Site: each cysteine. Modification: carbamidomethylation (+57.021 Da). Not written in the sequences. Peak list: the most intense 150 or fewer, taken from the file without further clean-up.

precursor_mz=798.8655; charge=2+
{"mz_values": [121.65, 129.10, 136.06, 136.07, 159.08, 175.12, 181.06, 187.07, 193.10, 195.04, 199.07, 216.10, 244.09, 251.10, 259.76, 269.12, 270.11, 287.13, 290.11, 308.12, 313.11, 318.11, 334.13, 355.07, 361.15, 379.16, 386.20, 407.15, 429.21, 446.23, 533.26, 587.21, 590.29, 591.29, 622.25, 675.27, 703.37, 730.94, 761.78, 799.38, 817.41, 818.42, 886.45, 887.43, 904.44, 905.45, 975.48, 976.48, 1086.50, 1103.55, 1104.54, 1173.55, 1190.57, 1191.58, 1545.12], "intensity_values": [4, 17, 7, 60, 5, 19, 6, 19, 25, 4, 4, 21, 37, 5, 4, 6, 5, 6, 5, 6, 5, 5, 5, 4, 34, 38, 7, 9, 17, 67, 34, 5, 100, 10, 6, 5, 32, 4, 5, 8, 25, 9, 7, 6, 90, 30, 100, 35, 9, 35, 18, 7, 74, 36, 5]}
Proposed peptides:
1. ADGYSQASNLGSP[Oxidation]SAR	0.70
Matched peaks:
imm Y: 136.07
a2: 159.08
y1: 175.12
b2: 187.07
a3: 216.10
b3: 244.09
internal YS: 251.10
internal SQA-H2O: 269.12
internal SQA: 287.13
internal GYS-H2O: 290.11
internal GYS: 308.12
a4: 379.16
internal ASNL: 386.20
b4: 407.15
y4-NH3: 429.21
y4: 446.23
y5: 533.26
y6: 590.29
y6 M+1: 591.29
b7-H2O: 675.27
y7: 703.37
y8: 817.41
y8 M+1: 818.42
y9: 904.44
y9 M+1: 905.45
y10: 975.48
y10 M+1: 976.48
y11-NH3: 1086.50
y11: 1103.55
y12-NH3: 1173.55
y12: 1190.57
y12 M+1: 1191.58

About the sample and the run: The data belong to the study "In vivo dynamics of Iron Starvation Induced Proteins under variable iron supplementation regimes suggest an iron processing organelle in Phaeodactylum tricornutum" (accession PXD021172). Species sampled: Phaeodactylum tricornutum. Recorded for this sample: material: cells. The sample was digested using trypsin. Instrument | Q Exactive Plus.